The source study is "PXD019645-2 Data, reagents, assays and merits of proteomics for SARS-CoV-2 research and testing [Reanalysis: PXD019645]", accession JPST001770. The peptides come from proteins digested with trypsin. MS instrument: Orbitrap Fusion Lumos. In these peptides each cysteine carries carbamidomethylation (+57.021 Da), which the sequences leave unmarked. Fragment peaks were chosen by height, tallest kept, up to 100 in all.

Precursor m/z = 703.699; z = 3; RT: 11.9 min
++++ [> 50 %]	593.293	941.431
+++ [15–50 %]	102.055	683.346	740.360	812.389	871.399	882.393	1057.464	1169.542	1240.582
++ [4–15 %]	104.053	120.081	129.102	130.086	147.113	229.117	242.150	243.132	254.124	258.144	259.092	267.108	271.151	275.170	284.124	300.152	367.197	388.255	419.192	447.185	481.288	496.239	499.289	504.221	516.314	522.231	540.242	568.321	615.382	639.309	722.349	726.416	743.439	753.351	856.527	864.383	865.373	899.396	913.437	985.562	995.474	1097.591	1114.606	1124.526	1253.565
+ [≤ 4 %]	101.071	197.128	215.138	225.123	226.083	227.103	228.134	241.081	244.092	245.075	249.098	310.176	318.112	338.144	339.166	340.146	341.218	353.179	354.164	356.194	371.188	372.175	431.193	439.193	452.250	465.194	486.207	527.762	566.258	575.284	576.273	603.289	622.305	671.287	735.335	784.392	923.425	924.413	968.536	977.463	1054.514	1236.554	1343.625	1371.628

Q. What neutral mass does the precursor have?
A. A neutral mass of 2108.075 Da follows from (m/z − 1.00728) × 3.

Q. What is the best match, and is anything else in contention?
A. {"EHATTVNELEELQVQLQK": "confident"}

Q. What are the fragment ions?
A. [(101.071, "imm. Q"), (102.055, "a1"), (129.102, "y1-H2O"), (130.086, "y1-NH3"), (147.113, "y1"), (249.098, "b2-H2O"), (258.144, "y2-NH3"), (267.108, "b2"), (275.170, "y2"), (338.144, "b3"), (341.218, "internal-LQV"), (354.164, "internal-ELE-H2O"), (356.194, "internal-QVQ"), (372.175, "internal-ELE"), (388.255, "y3"), (439.193, "b4"), (499.289, "y4-NH3"), (516.314, "y4"), (522.231, "b5-H2O"), (540.242, "b5"), (615.382, "y5"), (639.309, "b6"), (726.416, "y6-NH3"), (735.335, "b7-H2O"), (743.439, "y6"), (753.351, "b7"), (856.527, "y7"), (864.383, "b8-H2O"), (865.373, "b8-NH3"), (882.393, "b8"), (968.536, "y8-NH3"), (977.463, "b9-H2O"), (985.562, "y8"), (995.474, "b9"), (1097.591, "y9-NH3"), (1114.606, "y9"), (1124.526, "b10"), (1253.565, "b11")]

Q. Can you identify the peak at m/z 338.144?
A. The peak at m/z 338.144 is assigned to b3, which represents the first 3 residues (EHA), charge 1+.

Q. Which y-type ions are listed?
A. y1, y2, y3, y4, y5, y6, y7, y8 and y9.